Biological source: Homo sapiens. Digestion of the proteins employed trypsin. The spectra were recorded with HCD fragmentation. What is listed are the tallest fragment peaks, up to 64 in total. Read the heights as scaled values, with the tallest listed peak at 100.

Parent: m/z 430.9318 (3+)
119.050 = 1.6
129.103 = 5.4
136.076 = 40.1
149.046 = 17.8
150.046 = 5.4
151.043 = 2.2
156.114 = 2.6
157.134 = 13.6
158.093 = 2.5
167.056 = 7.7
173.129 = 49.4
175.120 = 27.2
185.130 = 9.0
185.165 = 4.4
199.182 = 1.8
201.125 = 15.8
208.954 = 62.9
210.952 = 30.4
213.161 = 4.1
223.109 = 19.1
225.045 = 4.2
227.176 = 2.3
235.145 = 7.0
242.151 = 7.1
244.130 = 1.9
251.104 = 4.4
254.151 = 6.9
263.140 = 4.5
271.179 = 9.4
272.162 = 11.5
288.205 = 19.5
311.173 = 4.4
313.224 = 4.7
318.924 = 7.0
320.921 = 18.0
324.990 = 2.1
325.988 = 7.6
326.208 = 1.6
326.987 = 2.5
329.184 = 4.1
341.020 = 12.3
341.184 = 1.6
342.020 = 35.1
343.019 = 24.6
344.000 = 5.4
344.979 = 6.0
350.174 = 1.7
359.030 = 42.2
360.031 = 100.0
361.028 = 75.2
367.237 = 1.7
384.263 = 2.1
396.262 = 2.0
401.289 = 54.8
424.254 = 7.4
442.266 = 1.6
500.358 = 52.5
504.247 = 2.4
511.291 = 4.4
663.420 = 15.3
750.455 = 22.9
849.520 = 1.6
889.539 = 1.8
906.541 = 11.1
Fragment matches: 175.120 is y1; 288.205 is y2; 401.289 is y3; 500.358 is y4; 663.420 is y5; 750.455 is y6; 849.520 is y7; 906.541 is y8; 201.125 is b2; 272.162 is b3; 442.266 is b5; 158.093 is y1-NH3; 271.179 is y2-NH3; 384.263 is y3-NH3; 254.151 is b3-H2O; 367.237 is b4-H2O; 424.254 is b5-H2O; 173.129 is a2; 242.151 is ALG internal; 244.130 is GVS internal; 350.174 is VSY internal; 136.076 is imm(Y)
Top hit: SLALGVSYVILR
Assignment confidence: firm, 99%
Alternative assignments: none close
PTMs: none; Calculated monoisotopic mass: 1289.7707 Da; Precursor error: +2.2 ppm; Share of listed intensity explained: 39%; Backbone bonds with an ion: 10 of 11; Protein match: Solute carrier organic anion transporter family member 6A1 (SLCO6A1, Q86UG4); Measured neutral mass: 1289.774 Da